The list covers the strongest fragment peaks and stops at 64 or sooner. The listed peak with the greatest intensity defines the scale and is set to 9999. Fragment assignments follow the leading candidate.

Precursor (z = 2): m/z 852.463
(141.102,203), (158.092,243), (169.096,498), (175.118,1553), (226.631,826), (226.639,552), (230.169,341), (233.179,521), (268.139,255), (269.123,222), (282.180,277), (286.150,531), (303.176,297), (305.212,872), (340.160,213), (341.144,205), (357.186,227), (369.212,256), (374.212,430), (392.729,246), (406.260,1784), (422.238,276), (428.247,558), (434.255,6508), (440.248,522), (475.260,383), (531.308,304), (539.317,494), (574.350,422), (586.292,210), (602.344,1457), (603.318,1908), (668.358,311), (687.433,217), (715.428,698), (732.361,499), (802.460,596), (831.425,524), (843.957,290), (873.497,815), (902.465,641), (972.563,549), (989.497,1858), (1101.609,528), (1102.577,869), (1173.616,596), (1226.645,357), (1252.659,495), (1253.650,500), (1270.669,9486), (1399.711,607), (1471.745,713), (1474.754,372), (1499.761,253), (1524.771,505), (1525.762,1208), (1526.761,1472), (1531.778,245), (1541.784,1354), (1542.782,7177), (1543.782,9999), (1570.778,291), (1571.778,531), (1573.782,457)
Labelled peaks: [(175.118, "y(1) +R"), (303.176, "y(2) +Q"), (374.212, "y(3) +A"), (475.260, "y(4) +T"), (603.318, "y(5) +Q"), (732.361, "y(6) +E"), (831.425, "y(7) +V"), (902.465, "y(8) +A"), (989.497, "y(9) +S"), (1102.577, "y(10) +I"), (1173.616, "y(11) +A"), (1270.669, "y(12) +P"), (434.255, "b(1) +(tmtpro)-E"), (531.308, "b(2) +P"), (602.344, "b(3) +A"), (715.428, "b(4) +I"), (802.460, "b(5) +S"), (873.497, "b(6) +A"), (972.563, "b(7) +V"), (1101.609, "b(8) +E"), (158.092, "y(1)-NH3"), (286.150, "y(2)-NH3"), (357.186, "y(3)-NH3"), (586.292, "y(5)-NH3"), (1252.659, "y(12)-H2O"), (1253.650, "y(12)-NH3"), (406.260, "a(1)"), (574.350, "a(3)"), (687.433, "a(4)"), (843.957, "p-NH3 2+"), (141.102, "internal PA-CO"), (169.096, "internal PA"), (282.180, "internal PAI"), (369.212, "internal PAIS"), (440.248, "internal PAISA"), (539.317, "internal PAISAV"), (305.212, "whole tag")]
Possible peptides:
1. (tmtpro)-EPAISAVEQTAQR (confident, 99%)
PTMs: a TMTpro tag on the N-terminus
Share of listed intensity explained: 56%
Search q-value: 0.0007
Neutral mass: 1702.911 Da
Order not shown by the fragments: none

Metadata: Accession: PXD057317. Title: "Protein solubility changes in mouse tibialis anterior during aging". Sample origin: Mus musculus. The study examines age-related changes in protein solubility (the insoluble proteome) in mouse tibialis anterior muscle. Soluble and insoluble tissue fractions from mice of different ages were labelled with 18-plex TMT, pooled, and fractionated before LC-MS/MS. Recorded for this sample: material: tibialis anterior muscle; fraction: 42. Proteins were subjected to digestion with trypsin. Instrument used: Orbitrap Exploris 480. Fragmentation used: HCD.